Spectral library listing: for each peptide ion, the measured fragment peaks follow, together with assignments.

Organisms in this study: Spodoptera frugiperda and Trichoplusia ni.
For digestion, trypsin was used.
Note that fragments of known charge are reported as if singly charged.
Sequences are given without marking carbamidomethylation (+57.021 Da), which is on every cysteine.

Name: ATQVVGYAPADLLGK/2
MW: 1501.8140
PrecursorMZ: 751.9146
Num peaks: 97
120.081 3
129.066 3
129.102 2 y1-H2O
136.076 2 Y immonium
145.097 3 a2
147.113 3 y1
155.082 13 b2-H2O
172.108 2
173.092 3 b2
182.129 3
183.113 4
186.123 1 y2-H2O
199.145 1 int(VV)
199.181 14 int(LL-CO)
200.139 7 int(QV-CO)
204.135 7 y2
210.124 1
212.103 6 int(TQ-H2O)
227.175 3 int(LL)
228.134 7 int(QV)
229.117 1 int(DL)
230.114 9 int(TQ)
240.098 4
283.140 46 b3-H2O
284.120 14
292.129 3 int(GYA)
301.151 50 b3
310.176 2
311.173 3 int(TQV-H2O)
313.151 2
317.220 8 y3
327.203 3 int(QVV)
329.183 6 int(TQV)
355.160 3 int(APAD)
369.215 7
372.225 11 a4
382.208 5 b4-H2O
388.219 2
397.209 16 int(PADL)
400.219 39 b4
405.215 1
412.217 3
428.251 1 int(TQVV)
430.303 12 y4
440.250 2
452.220 3
454.272 1
468.247 3
471.292 2 a5
481.276 2 b5-H2O
482.296 4
499.289 4 b5
510.294 12 int(PADLL)
529.266 1
545.332 6 y5
557.235 1
558.332 1
567.312 3 int(PADLLG)
573.306 1
581.330 3
585.330 1
622.324 5
659.373 2
660.357 1
674.328 1
688.334 7
695.412 3 y7-H2O
713.422 72 y7
723.371 4
766.462 1
773.421 3
774.402 7
783.412 1
784.458 35 y8
787.405 3
801.419 8
838.403 3
839.403 5
861.416 1
887.487 7
900.473 2
944.440 1
945.444 3
945.454 2
947.519 21 y9
951.478 3
952.493 4
953.482 2
962.457 4
986.539 2 y10-H2O
1004.542 100 y10
1014.529 1
1075.537 1
1103.611 66 y11
1202.684 17 y12
1204.698 1
1312.730 4 y13-H2O
How sure: 99%

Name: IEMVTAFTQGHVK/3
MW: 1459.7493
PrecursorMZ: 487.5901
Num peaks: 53
120.081 61 F immonium
129.102 32 y1-H2O
130.086 12 y1-NH3
131.894 6
136.076 50
143.082 14
143.118 10
147.113 17 y1
147.389 10
173.093 10 int(TA)
173.129 7 int(VT-CO)
175.119 31
187.145 10
199.109 7
201.123 14 int(VT)
203.122 57 int(MV-CO)
215.139 76 a2
227.100 9
227.176 9
231.117 15 int(MV)
233.096 30 int(EM-CO)
233.127 13
243.134 69 b2
244.093 8
261.091 12 int(EM)
278.078 9
314.149 10
335.188 9 y6++
367.713 12
425.191 11
435.668 8
439.206 9
440.261 29 y4
469.218 10
523.259 13
533.294 11
544.288 31 y10++
568.321 25 y5
599.326 40
630.360 11
632.368 29
667.368 10
669.370 68 y6
727.390 10
734.415 38
747.397 12
760.422 20
816.433 95 y7
831.462 33
873.454 12
887.485 79 y8
988.525 100 y9
1087.575 13 y10
How sure: 99%